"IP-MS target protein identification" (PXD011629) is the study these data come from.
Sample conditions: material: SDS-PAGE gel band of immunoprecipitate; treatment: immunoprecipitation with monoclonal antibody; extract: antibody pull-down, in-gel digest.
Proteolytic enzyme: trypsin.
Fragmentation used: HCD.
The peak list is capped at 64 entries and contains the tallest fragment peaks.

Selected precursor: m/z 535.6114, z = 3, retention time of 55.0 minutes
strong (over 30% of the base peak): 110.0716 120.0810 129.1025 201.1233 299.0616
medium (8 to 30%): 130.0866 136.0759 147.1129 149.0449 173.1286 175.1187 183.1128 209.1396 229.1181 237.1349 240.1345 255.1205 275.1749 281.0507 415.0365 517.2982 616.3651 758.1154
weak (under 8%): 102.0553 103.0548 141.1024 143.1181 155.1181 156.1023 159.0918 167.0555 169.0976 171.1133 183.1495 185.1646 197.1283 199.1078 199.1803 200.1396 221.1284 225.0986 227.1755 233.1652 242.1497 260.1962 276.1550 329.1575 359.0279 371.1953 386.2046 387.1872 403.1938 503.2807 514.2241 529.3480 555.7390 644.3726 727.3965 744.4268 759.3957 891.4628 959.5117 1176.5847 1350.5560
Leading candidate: DIISGVEM[+15.9949]QVLQEK (confidence 0.99)
Mods: oxidation on M8; Calculated mass: 1603.8127 Da; Protein match: Valine--tRNA ligase, mitochondrial (VARS2, Q5ST30); Taxon: Homo sapiens; Residues the ladder does not order: D1-I2, I3-S4, G5-E7, L11-Q12
Interpreted peaks: 102.0553: imm(E) | 129.1025: y1-H2O | 130.0866: y1-NH3 | 147.1129: y1 | 201.1233: a2 | 229.1181: b2 | 276.1550: y2 | 371.1953: int LQE | 386.2046: y3-H2O | 387.1872: y3-NH3 | 517.2982: y4 | 616.3651: y5 | 727.3965: y6-NH3 | 744.4268: y6 | 891.4628: y7 | 1176.5847: y10